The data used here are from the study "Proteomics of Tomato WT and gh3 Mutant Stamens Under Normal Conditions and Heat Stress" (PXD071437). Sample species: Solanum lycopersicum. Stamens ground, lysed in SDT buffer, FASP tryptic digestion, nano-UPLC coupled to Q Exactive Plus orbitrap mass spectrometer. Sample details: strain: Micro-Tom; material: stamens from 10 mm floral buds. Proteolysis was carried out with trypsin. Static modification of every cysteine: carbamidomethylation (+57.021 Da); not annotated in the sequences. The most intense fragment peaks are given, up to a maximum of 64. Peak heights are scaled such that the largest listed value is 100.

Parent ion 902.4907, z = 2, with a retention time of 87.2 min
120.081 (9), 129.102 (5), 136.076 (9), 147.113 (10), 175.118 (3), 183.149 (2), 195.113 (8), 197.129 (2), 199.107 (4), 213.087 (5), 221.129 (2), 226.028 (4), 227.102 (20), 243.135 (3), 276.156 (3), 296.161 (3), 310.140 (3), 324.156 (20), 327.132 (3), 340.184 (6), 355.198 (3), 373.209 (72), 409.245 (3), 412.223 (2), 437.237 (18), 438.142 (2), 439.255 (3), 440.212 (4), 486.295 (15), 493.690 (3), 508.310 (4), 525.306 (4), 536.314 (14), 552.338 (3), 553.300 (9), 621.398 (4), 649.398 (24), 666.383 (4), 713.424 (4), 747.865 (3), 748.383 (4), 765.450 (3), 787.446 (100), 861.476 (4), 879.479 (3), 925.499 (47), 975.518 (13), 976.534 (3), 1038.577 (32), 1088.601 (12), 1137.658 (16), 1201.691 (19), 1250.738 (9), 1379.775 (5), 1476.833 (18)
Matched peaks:
- y1+ +K, 147.113
- y2+ +E, 276.156
- y3+ +P, 373.209
- y4+ +L, 486.295
- y6+ +NI, 713.424
- y8+ +PD, 925.499
- y9+ +L, 1038.577
- y10+ +V, 1137.658
- y11+ +L, 1250.738
- y12+ +E, 1379.775
- y13+ +P, 1476.833
- y14++ +P, 787.446
- b8+, 879.479
- b9+ +P, 976.534
- y1-H2O+, 129.102
- y3-H2O+, 355.198
- b2-H2O+, 213.087
- b3-H2O+, 310.140
- b7-H2O+, 748.383
- b8-H2O+, 861.476
- int PP, 195.113
- int TP, 199.107
- int PE, 227.102
- int EL, 243.135
- int TPP, 296.161
- int PPE, 324.156
- int PDN, 327.132
- int PPEL, 437.237
- int PELV, 439.255
- int LPDN, 440.212
- int PELVL, 552.338
- int PDNIL, 553.300
First choice: ETPPELVLPDNILPEK 99%
Formula: C82H134N18O27; Mass error: +0.1 ppm; Backbone bonds with an ion: 13 of 15; Protein match: Uncharacterized protein (A0A3Q7GAZ9); Organism: Solanum lycopersicum; Residues whose order the peaks leave open: E1-T2, N11-I12